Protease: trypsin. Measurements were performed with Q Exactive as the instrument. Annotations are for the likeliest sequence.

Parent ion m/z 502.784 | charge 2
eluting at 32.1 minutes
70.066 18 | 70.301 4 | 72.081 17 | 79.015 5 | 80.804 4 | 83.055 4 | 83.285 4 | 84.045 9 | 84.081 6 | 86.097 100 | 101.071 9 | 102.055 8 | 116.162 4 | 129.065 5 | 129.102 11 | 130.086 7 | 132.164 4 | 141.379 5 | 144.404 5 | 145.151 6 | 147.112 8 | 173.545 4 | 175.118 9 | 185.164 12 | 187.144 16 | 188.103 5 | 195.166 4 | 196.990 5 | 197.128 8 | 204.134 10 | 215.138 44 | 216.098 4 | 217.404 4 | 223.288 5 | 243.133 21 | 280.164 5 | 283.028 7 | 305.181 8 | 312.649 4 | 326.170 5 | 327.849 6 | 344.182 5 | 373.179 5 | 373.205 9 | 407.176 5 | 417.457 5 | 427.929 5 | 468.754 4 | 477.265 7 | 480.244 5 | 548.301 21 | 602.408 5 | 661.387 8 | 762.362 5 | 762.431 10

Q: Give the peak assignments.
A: 147.112 = y1 +K, 204.134 = y2 +G, 305.181 = y3 +T, 477.265 = y5 +TA, 548.301 = y6 +A, 661.387 = y7 +I, 762.431 = y8 +T, 243.133 = b2 +LE, 344.182 = b3 +T, 129.102 = y1-H2O, 130.086 = y1-NH3, 373.205 = y8-NH3^2, 326.170 = b3-H2O, 215.138 = a2, 84.045 = imm(E-H2O), 84.081 = imm(K-NH3), 86.097 = imm(L/I), 102.055 = imm(E)

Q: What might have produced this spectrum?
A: LETIATATGK, 99%

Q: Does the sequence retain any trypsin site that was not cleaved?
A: There are none.

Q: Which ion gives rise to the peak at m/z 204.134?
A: Peak m/z 204.134 -> y2: the last 2 residues (GK), charge 1+.

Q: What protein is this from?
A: Delta(14)-sterol reductase TM7SF2 (TM7SF2, A0A671TLM8), residues 336 to 345.